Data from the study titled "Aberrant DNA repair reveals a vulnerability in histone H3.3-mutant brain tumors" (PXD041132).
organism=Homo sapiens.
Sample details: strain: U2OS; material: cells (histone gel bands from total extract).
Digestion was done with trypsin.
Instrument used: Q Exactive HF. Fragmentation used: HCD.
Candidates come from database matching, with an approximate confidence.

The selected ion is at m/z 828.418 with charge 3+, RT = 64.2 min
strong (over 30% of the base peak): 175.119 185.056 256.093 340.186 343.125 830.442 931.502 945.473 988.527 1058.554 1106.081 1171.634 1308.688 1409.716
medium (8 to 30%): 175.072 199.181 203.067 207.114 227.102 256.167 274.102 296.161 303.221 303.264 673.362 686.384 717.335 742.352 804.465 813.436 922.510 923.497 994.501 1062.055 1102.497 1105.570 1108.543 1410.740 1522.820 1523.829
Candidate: DSASFNPELLTHILDGSPEK[Propionyl]TR
Confidence in the match: 85%
Alternatives: another sequence or form, probability 15%
Modifications: propionylation on K20
Monoisotopic mass: 2482.2340 Da
Intensity explained: 76%
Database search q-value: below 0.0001
Protein match: Peroxisomal acyl-coenzyme A oxidase 1 (ACOX1, Q15067)
Location: 10-31
Precursor neutral mass: 2482.232 Da
Stretches of unproven order: D1-S2, P7-L9, G16-S17, P18-T21
Explained peaks: 175.12 [y1], 686.38 [y5], 830.44 [y7], 945.47 [y8], 1058.55 [y9], 1171.63 [y10], 1308.69 [y11], 1409.72 [y12], 1522.82 [y13], 931.50 [y16^2+], 988.53 [y17^2+], 1062.06 [y18^2+], 1105.57 [y19^2+], 203.07 [b2], 274.10 [b3], 922.51 [y16-18^2+], 185.06 [b2-18], 256.09 [b3-18], 343.13 [b4-18], 175.07 [a2], 227.10 [internal-PE], 340.19 [internal-PEL], 1106.08 [y19^2+ M+1], 1523.83 [y13 M+1]